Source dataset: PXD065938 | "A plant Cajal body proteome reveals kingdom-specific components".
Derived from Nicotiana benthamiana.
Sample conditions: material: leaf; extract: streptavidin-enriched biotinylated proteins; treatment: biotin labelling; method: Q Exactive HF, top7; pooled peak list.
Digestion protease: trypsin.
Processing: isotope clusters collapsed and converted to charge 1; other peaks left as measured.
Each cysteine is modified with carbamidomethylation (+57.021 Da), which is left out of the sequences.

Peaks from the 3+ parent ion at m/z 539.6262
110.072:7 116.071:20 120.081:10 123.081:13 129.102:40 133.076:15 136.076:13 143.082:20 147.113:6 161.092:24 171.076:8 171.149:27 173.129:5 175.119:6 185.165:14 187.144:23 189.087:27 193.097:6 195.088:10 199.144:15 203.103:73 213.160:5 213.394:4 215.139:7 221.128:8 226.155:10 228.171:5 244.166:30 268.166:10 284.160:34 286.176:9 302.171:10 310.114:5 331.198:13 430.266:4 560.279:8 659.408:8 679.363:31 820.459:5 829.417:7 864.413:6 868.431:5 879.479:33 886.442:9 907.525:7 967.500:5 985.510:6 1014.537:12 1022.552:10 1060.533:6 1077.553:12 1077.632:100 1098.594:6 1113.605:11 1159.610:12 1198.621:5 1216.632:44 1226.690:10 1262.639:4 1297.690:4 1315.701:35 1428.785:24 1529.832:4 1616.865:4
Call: STLVGHDTFTKVKPS (confident)
Mods: none
Calculated mass: 1615.8570 Da
Explained intensity: 38%
Cleavages seen: 11 of 14
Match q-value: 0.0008
Cleavage: one end was not made by the enzyme
Residues the ladder does not order: T8-F9, T10-K11, P14-S15
Ions assigned: y2 at 203.10; y3 at 331.20; y4 at 430.27; y6 at 659.41; y8 at 907.53; y9 at 1022.55; y10 at 1159.61; y11 at 1216.63; y12 at 1315.70; y13 at 1428.79; y14 at 1529.83; b2 at 189.09; b3 at 302.17; y11-H2O at 1198.62; y12-H2O at 1297.69; b2-H2O at 171.08; b3-H2O at 284.16; a2 at 161.09; parent at 1616.87; GHD internal at 310.11; Imm-H at 110.07; Imm-F at 120.08